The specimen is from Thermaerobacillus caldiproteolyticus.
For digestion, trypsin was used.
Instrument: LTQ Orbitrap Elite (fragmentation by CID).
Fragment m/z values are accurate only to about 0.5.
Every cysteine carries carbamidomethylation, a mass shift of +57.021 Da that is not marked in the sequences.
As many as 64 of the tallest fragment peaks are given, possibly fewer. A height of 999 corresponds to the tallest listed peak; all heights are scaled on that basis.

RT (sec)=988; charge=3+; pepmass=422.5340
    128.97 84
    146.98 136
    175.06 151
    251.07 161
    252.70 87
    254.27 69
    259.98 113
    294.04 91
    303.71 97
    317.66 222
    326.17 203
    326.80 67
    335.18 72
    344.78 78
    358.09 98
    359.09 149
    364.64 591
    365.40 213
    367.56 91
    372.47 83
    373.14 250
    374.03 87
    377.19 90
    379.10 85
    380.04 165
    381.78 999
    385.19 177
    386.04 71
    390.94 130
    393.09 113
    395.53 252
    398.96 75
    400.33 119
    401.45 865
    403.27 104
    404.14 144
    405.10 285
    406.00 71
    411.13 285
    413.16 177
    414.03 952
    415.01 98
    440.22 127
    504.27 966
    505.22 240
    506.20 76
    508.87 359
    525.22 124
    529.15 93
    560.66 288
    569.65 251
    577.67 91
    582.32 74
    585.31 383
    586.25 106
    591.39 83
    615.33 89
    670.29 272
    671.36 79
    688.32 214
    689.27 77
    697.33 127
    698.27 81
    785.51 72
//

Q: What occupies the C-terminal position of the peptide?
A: That is lysine (K).

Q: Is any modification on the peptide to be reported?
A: Yes. To be listed: oxidation on M10.

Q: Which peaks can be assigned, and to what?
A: b2 = 128.97 | y1 = 146.98 | y2 = 294.04 | b6++ = 317.66 | b7++ = 381.78 | b4-H2O = 385.19 | y10+++ = 398.96 | b4 = 403.27 | y4 = 504.27 | y4 isotope = 505.22 | y9++ = 569.65

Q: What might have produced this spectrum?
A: AGHHCAQPLM(+15.99)K, probability 98%

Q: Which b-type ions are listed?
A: b2, b4, b6 and b7.

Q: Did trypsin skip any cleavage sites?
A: No.

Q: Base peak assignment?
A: m/z 381.78, ion b7++, the first 7 residues (AGHHCAQ), charge 2+.